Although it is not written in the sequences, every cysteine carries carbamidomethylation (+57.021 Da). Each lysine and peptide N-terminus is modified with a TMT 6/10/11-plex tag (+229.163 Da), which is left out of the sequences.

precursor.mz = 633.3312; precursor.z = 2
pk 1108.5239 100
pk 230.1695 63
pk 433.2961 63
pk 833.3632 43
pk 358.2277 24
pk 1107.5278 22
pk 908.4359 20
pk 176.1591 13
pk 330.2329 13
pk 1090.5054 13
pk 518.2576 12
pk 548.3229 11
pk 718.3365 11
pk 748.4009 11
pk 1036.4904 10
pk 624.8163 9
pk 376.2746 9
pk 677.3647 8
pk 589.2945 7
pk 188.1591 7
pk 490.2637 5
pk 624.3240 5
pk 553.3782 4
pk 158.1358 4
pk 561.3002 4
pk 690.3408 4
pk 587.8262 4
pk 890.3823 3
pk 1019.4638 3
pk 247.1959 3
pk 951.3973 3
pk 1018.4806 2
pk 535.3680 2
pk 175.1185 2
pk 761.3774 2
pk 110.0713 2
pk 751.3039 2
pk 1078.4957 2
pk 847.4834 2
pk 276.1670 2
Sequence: QCAEDGK, probability 0.99
Chemical formula: C46[13C]8H90N12[15N]2O18S
Theoretical neutral mass: 1264.6487 Da
Precursor mass error: -0.7 ppm
Bonds covered: 6 of 6
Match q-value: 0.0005
Residues whose order the peaks leave open: none
What each peak is: 230.1695 -> tag ion | 330.2329 -> a1 | 358.2277 -> b1 | 376.2746 -> y1 | 433.2961 -> y2 | 490.2637 -> a2 | 518.2576 -> b2 | 548.3229 -> y3 | 561.3002 -> a3 | 589.2945 -> b3 | 624.3240 -> prec-H2O²⁺ | 624.8163 -> prec-NH3²⁺ | 677.3647 -> y4 | 690.3408 -> a4 | 718.3365 -> b4 | 748.4009 -> y5 | 833.3632 -> b5 | 890.3823 -> b6 | 908.4359 -> y6

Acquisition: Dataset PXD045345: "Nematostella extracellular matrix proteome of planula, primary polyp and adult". Sample organism: Nematostella vectensis. Conditions of this sample: material: decellularized mesoglea (extracellular matrix). Protease for the digest: trypsin. The mass spectrometer used for acquisition was Q Exactive.